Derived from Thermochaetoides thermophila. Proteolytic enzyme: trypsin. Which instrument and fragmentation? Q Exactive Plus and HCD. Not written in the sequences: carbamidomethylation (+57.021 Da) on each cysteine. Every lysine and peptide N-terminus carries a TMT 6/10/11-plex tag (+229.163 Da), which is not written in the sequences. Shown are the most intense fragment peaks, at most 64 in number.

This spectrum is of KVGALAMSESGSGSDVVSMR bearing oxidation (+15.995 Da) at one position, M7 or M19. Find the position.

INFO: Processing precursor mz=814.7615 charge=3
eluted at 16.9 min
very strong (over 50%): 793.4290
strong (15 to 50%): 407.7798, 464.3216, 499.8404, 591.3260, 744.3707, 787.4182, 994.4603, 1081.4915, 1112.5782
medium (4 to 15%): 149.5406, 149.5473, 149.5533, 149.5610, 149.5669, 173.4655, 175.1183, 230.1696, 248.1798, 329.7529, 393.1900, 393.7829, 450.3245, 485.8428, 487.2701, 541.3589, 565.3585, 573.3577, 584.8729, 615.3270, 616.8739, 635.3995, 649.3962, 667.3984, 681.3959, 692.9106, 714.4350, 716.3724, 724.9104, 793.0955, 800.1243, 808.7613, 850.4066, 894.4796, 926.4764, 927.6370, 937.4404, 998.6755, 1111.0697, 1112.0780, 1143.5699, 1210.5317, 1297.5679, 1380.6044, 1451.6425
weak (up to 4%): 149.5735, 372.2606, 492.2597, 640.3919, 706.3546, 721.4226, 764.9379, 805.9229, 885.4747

The modification resides on M7; written in full, KVGALAM(ox)SESGSGSDVVSMR. The ion evidence from y5 at 591.3260, y10 at 994.4603 and y11 at 1081.4915 matches a modified M7 and not a modification on M19.

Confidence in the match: high, 99%
Explained peaks:
175.1183,y1
230.1696,cleaved tag
372.2606,b3++
393.1900,y3
407.7798,b4++
464.3216,b5++
492.2597,y4
499.8404,b6++
573.3577,b7++
591.3260,y5
616.8739,b8++
681.3959,b9++
706.3546,y6
724.9104,b10++
793.4290,parent-CH4SO+++
808.7613,parent-H2O+++
850.4066,y8
926.4764,b15++
927.6370,b5
937.4404,y9
994.4603,y10
998.6755,b6
1081.4915,y11
1210.5317,y12
1297.5679,y13
1380.6044,y14-CH4SO
1451.6425,y15-CH4SO